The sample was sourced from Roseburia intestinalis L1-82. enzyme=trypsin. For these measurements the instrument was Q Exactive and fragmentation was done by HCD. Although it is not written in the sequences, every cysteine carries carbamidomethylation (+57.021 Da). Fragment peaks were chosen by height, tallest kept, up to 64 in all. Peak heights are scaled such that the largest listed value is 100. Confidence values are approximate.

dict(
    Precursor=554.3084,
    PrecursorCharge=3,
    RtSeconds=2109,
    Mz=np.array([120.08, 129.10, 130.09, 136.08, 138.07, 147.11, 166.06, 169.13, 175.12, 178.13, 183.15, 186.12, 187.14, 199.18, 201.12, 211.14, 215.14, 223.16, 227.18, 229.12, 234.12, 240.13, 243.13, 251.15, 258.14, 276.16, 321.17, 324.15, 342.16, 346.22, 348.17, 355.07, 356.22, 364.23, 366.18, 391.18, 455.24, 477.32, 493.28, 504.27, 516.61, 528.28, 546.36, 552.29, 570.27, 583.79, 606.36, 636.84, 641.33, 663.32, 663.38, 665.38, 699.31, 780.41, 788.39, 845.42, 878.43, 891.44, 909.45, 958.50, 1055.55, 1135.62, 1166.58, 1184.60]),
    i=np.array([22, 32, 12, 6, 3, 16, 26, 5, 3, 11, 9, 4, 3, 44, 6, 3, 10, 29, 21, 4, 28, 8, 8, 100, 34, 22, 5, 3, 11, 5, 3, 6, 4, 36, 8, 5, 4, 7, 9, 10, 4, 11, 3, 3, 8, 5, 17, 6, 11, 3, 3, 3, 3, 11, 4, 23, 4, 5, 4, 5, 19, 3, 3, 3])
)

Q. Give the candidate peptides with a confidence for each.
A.
1) LHLIEPLGFHLDEK | almost certain, 99%

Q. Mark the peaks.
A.
120.08: Imm-F
129.10: y1-H2O
130.09: y1-NH3
147.11: y1
183.15: internal PL-CO
199.18: internal LI-CO
201.12: internal LD-CO
211.14: internal PL
215.14: internal IE-CO
223.16: a2
227.18: internal LI
229.12: internal LD
243.13: internal IE
251.15: b2
258.14: y2-H2O
276.16: y2
321.17: y5++
342.16: internal GFH
346.22: b3-H2O
356.22: internal LIE
364.23: b3
366.18: internal HLD
391.18: y3
455.24: internal LGFH
477.32: b4
493.28: internal HLIE
504.27: y4
516.61: y13+++
528.28: y9++
552.29: internal PLGFH
583.79: y10-H2O++
606.36: b5
641.33: y5
788.39: y6
845.42: y7
958.50: y8
1055.55: y9
1166.58: y10-H2O
1184.60: y10